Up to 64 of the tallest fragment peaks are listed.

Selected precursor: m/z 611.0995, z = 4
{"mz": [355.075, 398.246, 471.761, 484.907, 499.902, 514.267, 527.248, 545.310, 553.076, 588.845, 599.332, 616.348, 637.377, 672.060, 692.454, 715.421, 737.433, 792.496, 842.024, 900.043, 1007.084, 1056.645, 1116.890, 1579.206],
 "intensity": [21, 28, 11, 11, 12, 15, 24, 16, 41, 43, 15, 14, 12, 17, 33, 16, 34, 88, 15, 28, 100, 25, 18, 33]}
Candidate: MTPVSQDVAETKNLLDKLVVLK
Confidence: toss-up
Neutral mass: 2440.369 Da
Marked peaks: int. PVSQD (527.248); y20++++ (553.076); y12++ (692.454); y14++ (792.496); y15++ (842.024); y18++ (1007.084)

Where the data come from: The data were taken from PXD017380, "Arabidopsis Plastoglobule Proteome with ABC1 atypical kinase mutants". The sample comes from Arabidopsis thaliana. The sample: strain: Col-0; time: 2.5 weeks growth; medium: soil, 16 hour photoperiod. The proteins underwent trypsin digestion. What were the spectra measured on? Q Exactive.